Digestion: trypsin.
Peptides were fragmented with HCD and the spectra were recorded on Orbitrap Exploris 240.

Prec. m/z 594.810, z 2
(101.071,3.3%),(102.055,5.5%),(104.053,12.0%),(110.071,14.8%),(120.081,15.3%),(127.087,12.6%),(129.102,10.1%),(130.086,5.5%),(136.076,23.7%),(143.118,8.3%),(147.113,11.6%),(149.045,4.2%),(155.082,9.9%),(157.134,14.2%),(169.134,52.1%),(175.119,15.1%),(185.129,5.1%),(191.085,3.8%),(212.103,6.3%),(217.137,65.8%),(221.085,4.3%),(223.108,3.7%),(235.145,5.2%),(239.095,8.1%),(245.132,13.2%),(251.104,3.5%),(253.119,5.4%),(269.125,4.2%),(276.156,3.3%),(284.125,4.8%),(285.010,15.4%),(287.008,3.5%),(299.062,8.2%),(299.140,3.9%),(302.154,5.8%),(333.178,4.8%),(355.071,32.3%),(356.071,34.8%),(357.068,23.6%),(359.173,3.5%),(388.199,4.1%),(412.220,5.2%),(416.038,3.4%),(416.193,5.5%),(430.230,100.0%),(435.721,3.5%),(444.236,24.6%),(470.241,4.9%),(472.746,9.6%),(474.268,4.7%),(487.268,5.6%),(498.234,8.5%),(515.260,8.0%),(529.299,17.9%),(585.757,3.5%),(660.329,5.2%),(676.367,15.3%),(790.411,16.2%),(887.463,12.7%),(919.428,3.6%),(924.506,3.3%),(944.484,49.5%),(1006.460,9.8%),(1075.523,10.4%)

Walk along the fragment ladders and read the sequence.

Precursor record: m/z 594.810 | charge 2+ | neutral mass 1187.605 Da.

Starting from water plus a proton (19.018), the y series reads from the C-terminus:
y1 147.113: +128.095 = K
y2 276.156: +129.043 = E
y3 333.178: +57.022 = G
y4 430.230: +97.052 = P
y5 529.299: +99.069 = V
y6 676.367: +147.068 = F
y7 790.411: +114.044 = N
y8 887.463: +97.052 = P
y9 944.484: +57.021 = G
y10 1075.523: +131.039 = M
Spacing between the final y ion and MH+: 113.09 = L/I

b ladder from the N-terminus, baseline proton = 1.007:
b2 245.132: +244.125 = a gap (could be F + P, or L/I + M, in either order)
b3 302.154: +57.022 = G

The match is IMGPNFVPGEK (calculated mass 1187.601 Da). The masses do not tell L from I, so that choice is not read from the ladders.

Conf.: confident
Identified fragments: 102.055 -> Imm-E; 104.053 -> Imm-M; 120.081 -> Imm-F; 127.087 -> GP-CO internal; 129.102 -> y1-H2O; 130.086 -> y1-NH3; 147.113 -> y1; 155.082 -> GP internal; 212.103 -> PN internal; 217.137 -> a2; 245.132 -> b2; 269.125 -> GPN internal; 276.156 -> y2; 284.125 -> PGE internal; 302.154 -> b3; 333.178 -> y3; 359.173 -> PNF internal; 412.220 -> y4-H2O; 416.193 -> GPNF internal; 430.230 -> y4; 435.721 -> y8-NH3++; 444.236 -> y8++; 472.746 -> y9++; 529.299 -> y5; 676.367 -> y6; 790.411 -> y7; 887.463 -> y8; 944.484 -> y9; 1075.523 -> y10